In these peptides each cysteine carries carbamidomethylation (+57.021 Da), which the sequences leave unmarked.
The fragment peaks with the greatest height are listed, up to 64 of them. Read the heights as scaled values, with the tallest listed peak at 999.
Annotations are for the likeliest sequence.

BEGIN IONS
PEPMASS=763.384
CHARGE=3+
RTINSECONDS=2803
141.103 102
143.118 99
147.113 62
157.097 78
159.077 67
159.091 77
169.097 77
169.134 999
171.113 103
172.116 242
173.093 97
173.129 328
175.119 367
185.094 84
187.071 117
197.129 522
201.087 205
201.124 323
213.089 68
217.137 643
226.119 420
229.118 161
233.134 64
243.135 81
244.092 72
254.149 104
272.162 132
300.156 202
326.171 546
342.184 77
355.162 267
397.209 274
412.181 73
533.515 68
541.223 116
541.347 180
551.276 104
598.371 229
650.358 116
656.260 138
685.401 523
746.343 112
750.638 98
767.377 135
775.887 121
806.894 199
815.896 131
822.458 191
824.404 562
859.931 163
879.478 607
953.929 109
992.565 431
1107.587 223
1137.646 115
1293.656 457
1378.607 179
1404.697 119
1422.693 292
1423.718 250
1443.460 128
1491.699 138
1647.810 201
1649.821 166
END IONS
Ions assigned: 175.12: y1, 541.35: y5, 598.37: y6, 685.40: y7, 822.46: y8, 879.48: y9, 992.57: y10, 1107.59: y11, 1293.66: y13, 1422.69: y14, 775.89: y15++, 1647.81: y16, 824.40: y16++, 859.93: y17++, 342.18: b3, 1404.70: y14-H2O, 767.38: y15-NH3++, 815.90: y16-NH3++, 217.14: a2, 141.10: int. AP-CO, 143.12: int. LG-CO, 159.08: int. EG-CO, 169.10: int. AP, 169.13: int. PV-CO, 171.11: int. LG, 173.09: int. EA-CO, 187.07: int. EG, 197.13: int. PV, 201.09: int. EA, 201.12: int. VE-CO, 226.12: int. PQ, 229.12: int. VE, 300.16: int. VEA, 326.17: int. PVE, 355.16: int. PQE, 397.21: int. PVEA, 412.18: int. PQEG, 541.22: int. PQEGE
Candidate: MLPVEAPQEGEDLGHSGGPLVR [99%]
PTMs: none; Molecular formula: C98H158N28O33S; Calculated monoisotopic mass: 2287.1267 Da; Protein: Pantoate--beta-alanine ligase (MMYC01_208066, A0A175VUB2); Residues: 322-343; Stretches of unproven order: M1-P3, V4-E5, G10-E11, G18-V21

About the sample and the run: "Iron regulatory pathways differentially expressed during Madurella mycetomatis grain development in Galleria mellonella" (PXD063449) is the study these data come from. Origin (species): Madurella mycetomatis. Sample conditions: strain: MM55; material: mycelia; treatment: iron limitation; time: 7 days; medium: iron-deplete yeast nitrogen base with glucose and glutamine, pH 6.5; extract: SDS lysate, FASP tryptic digest. Enzyme: trypsin. How were the spectra acquired? On Q Exactive, using HCD.